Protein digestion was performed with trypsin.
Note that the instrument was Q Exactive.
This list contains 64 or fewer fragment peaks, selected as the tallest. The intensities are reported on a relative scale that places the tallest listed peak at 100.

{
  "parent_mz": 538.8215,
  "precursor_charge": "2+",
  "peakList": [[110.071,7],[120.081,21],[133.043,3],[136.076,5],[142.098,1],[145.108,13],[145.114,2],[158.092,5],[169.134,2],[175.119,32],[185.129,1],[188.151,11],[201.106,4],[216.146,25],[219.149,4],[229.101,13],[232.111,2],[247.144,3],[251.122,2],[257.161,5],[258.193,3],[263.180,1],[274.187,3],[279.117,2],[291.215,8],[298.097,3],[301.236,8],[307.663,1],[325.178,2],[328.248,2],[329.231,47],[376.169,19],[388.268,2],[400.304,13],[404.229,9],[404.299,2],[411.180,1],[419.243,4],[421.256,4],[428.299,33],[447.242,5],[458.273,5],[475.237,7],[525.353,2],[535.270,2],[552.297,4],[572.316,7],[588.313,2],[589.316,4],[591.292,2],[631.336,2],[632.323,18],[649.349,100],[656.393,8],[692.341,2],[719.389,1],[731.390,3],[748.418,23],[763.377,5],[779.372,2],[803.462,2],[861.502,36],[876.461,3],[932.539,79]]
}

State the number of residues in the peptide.
It has 8 residues.

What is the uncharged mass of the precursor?
1075.628 Da, the result of (m/z minus 1.00728) times 2.

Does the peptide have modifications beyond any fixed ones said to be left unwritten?
Yes. Reportable: an iTRAQ 4-plex tag on the N-terminus.

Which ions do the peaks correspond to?
175.119: y1 +R, 274.187: y2 +V, 421.256: y3 +F, 552.297: y4 +M, 649.349: y5 +P, 325.178: y5(2+), 748.418: y6 +V, 861.502: y7 +L, 216.146: b1 +(itraq4)-A, 329.231: b2 +L, 428.299: b3 +V, 525.353: b4 +P, 656.393: b5 +M, 803.462: b6 +F, 158.092: y1-NH3, 257.161: y2-NH3, 404.229: y3-NH3, 535.270: y4-NH3, 632.323: y5-NH3, 731.390: y6-NH3, 188.151: a1, 301.236: a2, 400.304: a3, 201.106: internal PM-CO, 219.149: internal FV-CO, 229.101: internal PM, 247.144: internal FV, 251.122: internal MF-CO, 279.117: internal MF, 376.169: internal PMF, 475.237: internal VPMF, 120.081: imm(F), 145.108: intact tag

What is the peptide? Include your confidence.
(itraq4)-ALVPMFVR (0.99)